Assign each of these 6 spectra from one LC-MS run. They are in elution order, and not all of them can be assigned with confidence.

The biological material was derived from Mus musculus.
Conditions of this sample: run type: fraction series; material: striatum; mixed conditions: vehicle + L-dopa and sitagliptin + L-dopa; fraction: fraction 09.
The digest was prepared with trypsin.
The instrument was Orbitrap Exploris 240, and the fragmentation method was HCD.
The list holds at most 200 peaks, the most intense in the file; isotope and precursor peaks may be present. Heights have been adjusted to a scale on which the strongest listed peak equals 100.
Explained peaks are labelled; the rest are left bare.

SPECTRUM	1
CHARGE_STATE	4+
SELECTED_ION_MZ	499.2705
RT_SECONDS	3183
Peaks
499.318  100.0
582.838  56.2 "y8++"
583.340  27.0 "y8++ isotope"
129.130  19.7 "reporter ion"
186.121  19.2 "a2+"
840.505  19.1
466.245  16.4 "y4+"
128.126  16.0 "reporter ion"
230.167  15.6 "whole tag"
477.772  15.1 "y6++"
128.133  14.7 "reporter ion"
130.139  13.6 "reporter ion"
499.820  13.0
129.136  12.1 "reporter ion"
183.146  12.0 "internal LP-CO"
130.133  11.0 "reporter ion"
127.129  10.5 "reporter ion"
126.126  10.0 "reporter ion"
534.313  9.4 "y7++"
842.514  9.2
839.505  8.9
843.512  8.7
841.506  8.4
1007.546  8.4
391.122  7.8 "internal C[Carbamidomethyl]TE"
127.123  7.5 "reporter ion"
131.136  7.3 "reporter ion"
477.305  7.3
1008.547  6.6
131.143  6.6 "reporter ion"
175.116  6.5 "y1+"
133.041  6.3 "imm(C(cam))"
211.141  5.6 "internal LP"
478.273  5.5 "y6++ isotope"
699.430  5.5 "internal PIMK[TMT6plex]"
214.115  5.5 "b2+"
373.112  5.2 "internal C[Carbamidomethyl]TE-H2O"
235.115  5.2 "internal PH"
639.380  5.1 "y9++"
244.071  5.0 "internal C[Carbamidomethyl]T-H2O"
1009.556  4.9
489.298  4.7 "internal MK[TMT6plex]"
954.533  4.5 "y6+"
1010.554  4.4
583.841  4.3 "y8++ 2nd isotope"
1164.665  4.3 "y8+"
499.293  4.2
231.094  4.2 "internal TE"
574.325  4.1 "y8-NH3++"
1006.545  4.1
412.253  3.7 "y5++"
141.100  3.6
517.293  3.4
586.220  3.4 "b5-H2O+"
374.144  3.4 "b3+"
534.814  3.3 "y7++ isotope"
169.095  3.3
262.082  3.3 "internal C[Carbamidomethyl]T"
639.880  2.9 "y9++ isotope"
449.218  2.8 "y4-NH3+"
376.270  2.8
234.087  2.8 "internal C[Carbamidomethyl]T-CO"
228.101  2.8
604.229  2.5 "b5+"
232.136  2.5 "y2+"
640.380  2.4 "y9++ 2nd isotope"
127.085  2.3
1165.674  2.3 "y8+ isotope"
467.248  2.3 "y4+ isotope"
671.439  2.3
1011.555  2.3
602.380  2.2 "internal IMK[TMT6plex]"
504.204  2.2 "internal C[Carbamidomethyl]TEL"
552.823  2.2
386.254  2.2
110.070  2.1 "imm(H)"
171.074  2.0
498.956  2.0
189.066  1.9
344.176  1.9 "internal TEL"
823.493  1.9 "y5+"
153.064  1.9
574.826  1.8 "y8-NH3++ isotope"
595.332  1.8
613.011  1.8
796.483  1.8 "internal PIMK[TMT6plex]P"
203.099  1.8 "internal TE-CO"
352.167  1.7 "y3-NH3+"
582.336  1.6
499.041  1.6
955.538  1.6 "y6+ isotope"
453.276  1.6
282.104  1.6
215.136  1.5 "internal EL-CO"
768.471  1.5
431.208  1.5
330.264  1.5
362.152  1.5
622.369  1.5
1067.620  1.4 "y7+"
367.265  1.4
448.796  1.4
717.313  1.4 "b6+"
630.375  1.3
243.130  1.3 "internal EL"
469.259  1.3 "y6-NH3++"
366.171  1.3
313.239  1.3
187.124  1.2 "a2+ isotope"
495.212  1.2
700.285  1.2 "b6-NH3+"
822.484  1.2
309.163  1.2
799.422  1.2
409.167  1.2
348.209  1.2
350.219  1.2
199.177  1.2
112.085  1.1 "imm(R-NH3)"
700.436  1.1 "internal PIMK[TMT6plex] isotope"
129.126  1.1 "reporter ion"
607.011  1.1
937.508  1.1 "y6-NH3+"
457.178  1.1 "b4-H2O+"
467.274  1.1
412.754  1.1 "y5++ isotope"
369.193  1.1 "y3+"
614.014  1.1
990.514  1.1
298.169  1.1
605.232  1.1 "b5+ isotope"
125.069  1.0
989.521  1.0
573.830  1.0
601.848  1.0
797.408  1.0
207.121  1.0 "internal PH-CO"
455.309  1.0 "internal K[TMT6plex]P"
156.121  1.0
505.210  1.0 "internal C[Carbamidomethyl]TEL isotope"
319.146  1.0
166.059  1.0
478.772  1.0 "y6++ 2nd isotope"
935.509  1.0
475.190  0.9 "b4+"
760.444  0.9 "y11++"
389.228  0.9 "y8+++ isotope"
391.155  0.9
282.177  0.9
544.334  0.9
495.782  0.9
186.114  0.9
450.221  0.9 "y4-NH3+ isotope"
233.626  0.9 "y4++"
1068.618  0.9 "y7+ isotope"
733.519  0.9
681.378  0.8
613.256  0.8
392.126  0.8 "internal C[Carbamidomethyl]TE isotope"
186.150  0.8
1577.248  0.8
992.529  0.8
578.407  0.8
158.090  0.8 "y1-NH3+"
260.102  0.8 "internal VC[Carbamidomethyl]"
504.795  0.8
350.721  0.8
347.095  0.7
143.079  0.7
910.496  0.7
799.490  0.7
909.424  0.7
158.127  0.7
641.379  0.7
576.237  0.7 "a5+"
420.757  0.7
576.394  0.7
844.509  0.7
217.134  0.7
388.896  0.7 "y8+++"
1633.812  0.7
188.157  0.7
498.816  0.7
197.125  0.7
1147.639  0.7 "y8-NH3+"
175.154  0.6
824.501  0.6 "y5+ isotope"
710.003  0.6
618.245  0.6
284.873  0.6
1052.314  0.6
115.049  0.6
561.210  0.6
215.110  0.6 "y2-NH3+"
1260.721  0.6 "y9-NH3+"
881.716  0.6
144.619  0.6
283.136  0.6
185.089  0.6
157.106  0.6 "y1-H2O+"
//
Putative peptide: NVC[Carbamidomethyl]TELLPIMK[TMT6plex]PHGR (confidence 99%)
Monoisotopic mass: 1993.0804 Da | Precursor mass error: -13.8 ppm | Protein's organism: Mus musculus

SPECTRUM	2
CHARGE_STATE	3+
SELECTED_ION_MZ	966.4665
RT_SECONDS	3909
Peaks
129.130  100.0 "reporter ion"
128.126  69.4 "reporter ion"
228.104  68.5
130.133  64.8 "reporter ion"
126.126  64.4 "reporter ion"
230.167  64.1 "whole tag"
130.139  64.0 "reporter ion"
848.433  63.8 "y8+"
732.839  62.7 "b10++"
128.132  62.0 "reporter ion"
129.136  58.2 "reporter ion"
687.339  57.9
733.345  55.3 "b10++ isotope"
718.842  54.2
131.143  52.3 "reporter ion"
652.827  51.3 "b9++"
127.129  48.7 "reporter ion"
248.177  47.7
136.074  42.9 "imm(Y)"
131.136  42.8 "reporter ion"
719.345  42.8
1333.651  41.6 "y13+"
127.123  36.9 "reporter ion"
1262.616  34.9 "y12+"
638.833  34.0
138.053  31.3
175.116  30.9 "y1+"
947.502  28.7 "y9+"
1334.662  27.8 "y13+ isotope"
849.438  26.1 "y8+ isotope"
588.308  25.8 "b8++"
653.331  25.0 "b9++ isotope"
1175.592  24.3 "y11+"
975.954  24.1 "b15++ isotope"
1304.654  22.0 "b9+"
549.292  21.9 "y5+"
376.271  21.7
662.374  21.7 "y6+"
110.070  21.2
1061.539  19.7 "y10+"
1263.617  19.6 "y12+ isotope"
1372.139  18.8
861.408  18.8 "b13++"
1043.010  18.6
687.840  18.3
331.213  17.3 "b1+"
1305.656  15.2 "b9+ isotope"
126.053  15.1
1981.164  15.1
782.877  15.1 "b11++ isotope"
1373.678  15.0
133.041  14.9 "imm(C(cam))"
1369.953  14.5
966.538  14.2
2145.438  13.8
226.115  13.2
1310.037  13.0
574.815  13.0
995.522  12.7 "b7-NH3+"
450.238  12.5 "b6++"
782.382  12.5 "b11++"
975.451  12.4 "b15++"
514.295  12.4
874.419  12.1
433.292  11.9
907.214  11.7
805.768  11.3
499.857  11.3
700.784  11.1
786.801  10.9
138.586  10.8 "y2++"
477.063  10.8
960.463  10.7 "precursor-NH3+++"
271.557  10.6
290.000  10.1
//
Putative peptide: [TMT6plex]-TPRDEAIYEC[Carbamidomethyl]VASNNVGEISVSTR as its M+1 isotope (confidence 99%)
Monoisotopic mass: 2895.4235 Da | Protein's organism: Mus musculus

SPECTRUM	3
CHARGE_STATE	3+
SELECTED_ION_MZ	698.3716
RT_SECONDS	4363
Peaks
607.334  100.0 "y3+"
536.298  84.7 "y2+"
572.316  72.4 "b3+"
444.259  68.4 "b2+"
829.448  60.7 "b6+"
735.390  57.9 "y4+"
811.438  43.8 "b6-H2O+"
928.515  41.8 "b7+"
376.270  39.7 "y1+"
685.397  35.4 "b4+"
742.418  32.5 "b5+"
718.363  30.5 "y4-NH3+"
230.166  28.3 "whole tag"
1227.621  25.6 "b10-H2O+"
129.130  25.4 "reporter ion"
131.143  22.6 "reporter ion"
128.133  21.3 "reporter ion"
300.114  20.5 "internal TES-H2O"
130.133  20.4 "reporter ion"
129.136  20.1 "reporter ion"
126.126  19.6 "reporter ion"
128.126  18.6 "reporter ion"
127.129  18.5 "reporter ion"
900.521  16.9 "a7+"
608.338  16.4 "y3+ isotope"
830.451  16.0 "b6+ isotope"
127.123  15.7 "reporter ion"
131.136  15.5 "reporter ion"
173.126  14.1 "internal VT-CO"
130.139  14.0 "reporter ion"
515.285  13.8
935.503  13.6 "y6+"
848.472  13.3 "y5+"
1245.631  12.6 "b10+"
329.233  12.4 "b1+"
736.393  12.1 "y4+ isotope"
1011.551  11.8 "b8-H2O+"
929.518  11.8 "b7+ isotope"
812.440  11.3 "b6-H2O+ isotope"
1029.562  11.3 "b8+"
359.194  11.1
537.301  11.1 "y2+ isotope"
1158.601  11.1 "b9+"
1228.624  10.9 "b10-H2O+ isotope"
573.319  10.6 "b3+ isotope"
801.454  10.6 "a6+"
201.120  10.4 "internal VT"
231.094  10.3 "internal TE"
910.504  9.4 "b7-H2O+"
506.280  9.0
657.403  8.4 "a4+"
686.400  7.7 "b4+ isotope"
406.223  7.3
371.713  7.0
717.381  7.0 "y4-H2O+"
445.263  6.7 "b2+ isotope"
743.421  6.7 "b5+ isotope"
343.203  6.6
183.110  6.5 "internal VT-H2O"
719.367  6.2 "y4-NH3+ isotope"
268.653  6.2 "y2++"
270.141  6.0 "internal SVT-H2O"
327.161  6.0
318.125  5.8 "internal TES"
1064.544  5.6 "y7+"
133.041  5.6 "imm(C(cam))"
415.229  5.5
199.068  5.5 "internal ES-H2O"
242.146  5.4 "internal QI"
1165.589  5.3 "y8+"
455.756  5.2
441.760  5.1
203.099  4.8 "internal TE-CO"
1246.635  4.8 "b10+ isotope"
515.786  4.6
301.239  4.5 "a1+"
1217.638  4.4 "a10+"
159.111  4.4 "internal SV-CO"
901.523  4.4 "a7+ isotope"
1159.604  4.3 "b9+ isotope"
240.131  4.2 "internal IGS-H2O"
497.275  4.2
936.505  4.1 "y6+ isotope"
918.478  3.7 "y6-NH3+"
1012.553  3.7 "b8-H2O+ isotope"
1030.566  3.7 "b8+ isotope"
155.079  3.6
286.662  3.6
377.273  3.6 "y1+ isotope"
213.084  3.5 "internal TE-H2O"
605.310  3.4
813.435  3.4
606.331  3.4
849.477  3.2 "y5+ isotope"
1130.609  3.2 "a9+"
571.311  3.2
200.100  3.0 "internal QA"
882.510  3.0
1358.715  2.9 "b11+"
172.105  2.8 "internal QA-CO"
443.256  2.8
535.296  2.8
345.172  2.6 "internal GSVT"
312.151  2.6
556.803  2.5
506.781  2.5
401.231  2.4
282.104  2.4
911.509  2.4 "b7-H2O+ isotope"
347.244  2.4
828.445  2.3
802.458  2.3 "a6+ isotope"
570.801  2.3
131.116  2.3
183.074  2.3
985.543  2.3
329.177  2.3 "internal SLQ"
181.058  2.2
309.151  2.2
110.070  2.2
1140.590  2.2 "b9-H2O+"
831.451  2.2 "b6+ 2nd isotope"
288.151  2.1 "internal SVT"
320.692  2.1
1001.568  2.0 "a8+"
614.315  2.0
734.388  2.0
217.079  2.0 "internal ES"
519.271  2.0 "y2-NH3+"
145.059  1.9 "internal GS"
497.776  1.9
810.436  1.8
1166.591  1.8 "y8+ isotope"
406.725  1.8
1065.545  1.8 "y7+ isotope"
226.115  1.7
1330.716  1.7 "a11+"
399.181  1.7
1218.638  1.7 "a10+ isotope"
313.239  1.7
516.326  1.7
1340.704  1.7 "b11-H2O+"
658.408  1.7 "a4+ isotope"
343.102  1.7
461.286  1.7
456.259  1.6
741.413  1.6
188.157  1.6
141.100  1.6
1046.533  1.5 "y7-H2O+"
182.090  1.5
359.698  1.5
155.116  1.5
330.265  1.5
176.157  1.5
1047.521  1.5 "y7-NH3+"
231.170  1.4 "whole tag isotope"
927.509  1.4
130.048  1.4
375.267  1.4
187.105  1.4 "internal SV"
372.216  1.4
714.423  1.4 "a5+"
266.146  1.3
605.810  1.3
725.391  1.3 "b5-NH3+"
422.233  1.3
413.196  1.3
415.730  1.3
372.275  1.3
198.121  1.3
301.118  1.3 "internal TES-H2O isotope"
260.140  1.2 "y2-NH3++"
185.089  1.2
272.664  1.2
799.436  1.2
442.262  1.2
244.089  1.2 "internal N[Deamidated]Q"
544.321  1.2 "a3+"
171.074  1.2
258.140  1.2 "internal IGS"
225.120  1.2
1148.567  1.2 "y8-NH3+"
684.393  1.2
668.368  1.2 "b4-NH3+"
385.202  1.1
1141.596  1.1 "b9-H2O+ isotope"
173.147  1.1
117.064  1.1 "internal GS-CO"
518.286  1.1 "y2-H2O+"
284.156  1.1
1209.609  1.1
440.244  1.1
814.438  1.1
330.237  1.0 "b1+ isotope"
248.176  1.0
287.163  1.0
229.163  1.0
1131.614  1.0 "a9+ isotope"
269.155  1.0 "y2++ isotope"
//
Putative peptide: [TMT6plex]-VN[Deamidated]QIGSVTESLQAC[Carbamidomethyl]K[TMT6plex] (confidence 80%); [TMT6plex]-VN[Deamidated]QIGSVTESIQAC[Carbamidomethyl]K[TMT6plex] (confidence 20%)
Mass alone cannot separate the I and L versions.

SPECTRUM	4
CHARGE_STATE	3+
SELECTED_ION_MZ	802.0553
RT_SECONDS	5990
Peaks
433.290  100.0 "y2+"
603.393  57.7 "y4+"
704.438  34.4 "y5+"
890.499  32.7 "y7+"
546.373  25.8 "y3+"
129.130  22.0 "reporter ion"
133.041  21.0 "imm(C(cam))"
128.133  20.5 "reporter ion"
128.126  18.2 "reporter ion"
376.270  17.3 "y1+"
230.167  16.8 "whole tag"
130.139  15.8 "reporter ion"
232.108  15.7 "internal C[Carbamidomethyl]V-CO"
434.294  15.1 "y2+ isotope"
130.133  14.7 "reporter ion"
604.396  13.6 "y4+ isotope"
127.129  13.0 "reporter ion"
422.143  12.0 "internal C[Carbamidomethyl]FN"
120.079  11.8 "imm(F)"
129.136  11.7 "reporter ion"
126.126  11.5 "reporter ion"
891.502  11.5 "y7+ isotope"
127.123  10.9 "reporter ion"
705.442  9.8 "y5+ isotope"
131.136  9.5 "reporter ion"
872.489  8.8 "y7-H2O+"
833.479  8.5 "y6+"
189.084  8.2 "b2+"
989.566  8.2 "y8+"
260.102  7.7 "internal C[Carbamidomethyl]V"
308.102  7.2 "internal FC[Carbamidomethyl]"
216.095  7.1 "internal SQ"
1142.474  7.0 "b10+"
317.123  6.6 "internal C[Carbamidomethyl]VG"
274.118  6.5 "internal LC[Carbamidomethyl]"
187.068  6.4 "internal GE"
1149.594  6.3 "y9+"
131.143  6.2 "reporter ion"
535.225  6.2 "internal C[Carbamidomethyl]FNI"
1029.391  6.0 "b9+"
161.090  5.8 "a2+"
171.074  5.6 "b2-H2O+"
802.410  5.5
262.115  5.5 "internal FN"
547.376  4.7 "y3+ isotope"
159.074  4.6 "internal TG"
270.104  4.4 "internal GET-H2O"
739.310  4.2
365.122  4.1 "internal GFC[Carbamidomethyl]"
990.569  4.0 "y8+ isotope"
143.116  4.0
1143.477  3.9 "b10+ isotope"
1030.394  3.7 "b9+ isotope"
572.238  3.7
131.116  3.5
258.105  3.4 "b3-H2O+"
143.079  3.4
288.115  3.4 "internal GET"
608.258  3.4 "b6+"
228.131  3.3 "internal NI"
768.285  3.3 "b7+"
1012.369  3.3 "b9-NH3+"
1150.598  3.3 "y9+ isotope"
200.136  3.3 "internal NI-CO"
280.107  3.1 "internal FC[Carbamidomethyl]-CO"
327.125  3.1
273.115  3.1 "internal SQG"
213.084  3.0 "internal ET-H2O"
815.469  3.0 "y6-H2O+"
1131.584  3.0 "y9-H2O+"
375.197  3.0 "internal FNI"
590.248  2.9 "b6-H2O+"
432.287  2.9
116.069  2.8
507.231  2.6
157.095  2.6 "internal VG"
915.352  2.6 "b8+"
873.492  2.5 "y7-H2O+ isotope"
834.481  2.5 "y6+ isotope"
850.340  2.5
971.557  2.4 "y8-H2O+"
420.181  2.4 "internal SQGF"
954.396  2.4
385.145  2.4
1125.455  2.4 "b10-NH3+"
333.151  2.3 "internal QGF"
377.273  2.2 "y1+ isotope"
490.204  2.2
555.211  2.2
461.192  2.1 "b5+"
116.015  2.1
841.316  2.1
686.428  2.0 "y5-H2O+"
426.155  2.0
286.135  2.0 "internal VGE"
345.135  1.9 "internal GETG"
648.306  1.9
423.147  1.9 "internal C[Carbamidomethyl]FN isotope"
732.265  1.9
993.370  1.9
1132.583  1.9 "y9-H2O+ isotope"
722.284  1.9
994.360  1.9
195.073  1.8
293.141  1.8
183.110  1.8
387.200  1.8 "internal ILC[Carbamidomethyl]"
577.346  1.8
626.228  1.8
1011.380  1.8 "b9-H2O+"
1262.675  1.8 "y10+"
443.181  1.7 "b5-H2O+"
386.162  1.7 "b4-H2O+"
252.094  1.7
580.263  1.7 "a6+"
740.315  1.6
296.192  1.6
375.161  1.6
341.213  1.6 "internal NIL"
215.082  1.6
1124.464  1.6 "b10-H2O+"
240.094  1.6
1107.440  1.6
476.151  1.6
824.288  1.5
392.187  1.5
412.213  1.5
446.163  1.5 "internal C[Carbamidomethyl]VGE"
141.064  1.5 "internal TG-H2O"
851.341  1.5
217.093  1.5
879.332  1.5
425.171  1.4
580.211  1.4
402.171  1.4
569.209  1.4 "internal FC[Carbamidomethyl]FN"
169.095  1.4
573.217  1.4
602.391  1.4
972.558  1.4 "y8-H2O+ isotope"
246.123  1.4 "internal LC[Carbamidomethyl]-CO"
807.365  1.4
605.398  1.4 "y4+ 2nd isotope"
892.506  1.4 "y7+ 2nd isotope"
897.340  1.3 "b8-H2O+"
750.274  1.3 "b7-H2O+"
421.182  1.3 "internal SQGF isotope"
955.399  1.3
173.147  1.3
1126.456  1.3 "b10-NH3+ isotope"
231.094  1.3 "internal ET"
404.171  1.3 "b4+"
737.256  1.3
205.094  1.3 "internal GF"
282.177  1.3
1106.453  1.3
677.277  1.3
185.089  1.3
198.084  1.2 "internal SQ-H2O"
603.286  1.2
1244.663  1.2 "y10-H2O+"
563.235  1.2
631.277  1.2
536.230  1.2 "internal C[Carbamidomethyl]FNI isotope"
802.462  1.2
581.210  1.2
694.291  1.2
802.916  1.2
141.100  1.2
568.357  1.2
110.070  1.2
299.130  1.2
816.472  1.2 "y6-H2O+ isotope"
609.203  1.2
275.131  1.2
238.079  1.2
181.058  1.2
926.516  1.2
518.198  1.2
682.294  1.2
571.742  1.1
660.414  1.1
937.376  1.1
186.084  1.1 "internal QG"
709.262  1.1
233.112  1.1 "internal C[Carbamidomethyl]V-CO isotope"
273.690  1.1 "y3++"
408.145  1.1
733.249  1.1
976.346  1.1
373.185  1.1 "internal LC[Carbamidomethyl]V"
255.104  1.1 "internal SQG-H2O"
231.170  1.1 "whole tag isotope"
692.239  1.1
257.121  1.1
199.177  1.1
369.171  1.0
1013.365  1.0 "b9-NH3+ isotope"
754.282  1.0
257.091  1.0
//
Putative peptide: STSQGFC[Carbamidomethyl]FNILC[Carbamidomethyl]VGETGIGK[TMT6plex] (confidence 99%)
Monoisotopic mass: 2403.1766 Da | Precursor mass error: -13.5 ppm | Protein's organism: Mus musculus

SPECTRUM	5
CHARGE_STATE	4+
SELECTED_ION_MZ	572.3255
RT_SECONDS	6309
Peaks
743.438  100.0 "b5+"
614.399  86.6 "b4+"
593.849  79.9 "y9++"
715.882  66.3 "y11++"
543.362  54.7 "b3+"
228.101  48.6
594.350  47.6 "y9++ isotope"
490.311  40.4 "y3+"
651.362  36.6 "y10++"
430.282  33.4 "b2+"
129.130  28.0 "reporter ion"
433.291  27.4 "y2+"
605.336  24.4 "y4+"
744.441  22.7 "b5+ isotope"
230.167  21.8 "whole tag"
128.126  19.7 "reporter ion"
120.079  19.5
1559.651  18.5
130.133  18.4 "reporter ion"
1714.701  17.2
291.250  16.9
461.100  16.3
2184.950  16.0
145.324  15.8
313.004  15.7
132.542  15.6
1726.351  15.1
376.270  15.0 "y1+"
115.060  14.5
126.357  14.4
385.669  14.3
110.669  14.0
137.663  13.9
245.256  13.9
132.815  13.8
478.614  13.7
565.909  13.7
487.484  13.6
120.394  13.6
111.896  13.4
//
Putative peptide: [TMT6plex]-SLLAEIEDLRAQIN[Deamidated]GGK[TMT6plex] (confidence 99%)
Monoisotopic mass: 2285.2997 Da | Precursor mass error: -11.7 ppm | Protein's organism: Mus musculus

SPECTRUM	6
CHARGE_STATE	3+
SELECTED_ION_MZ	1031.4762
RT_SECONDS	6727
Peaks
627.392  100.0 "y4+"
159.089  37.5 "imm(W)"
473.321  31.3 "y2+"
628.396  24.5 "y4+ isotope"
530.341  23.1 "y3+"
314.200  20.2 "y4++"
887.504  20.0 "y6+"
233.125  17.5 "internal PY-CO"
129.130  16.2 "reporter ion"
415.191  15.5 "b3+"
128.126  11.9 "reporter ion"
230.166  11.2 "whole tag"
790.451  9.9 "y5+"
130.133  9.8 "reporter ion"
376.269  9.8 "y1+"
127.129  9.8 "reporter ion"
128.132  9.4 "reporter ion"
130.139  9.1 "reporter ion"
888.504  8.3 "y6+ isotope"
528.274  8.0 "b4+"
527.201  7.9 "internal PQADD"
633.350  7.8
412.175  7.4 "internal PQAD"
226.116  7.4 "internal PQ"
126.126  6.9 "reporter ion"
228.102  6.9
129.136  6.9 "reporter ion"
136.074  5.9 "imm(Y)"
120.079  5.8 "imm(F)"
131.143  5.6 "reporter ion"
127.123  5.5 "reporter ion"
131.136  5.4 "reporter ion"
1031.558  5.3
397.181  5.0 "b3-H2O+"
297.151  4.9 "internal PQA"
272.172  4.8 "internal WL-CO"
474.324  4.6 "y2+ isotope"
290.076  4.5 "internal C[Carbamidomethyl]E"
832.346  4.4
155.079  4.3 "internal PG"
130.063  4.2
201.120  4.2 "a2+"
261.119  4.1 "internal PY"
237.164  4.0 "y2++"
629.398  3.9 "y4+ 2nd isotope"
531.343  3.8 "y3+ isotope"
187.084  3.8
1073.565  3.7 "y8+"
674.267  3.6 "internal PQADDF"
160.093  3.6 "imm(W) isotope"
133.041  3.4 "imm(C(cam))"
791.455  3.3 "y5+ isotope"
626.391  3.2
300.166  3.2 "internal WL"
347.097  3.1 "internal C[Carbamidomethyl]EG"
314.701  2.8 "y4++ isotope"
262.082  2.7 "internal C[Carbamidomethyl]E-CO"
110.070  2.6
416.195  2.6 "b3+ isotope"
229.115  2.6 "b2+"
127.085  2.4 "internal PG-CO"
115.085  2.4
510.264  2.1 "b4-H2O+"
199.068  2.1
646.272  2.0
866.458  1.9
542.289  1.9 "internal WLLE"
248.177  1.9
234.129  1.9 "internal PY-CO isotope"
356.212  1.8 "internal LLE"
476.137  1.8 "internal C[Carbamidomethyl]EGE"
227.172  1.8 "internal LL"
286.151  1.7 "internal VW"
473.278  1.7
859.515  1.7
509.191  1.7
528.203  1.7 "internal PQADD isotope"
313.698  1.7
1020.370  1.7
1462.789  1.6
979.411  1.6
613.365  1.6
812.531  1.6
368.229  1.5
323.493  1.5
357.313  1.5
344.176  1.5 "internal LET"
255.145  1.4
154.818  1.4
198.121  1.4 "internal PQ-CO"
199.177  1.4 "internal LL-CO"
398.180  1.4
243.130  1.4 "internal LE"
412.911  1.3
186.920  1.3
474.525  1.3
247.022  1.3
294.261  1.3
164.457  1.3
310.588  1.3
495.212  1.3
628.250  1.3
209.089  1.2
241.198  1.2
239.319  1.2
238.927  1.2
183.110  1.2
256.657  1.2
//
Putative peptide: EVWLLETPQADDFWC[Carbamidomethyl]EGEPYPGPK[TMT6plex] (confidence 90%)
Monoisotopic mass: 3091.4476 Da | Precursor mass error: -13.2 ppm | Protein's organism: Mus musculus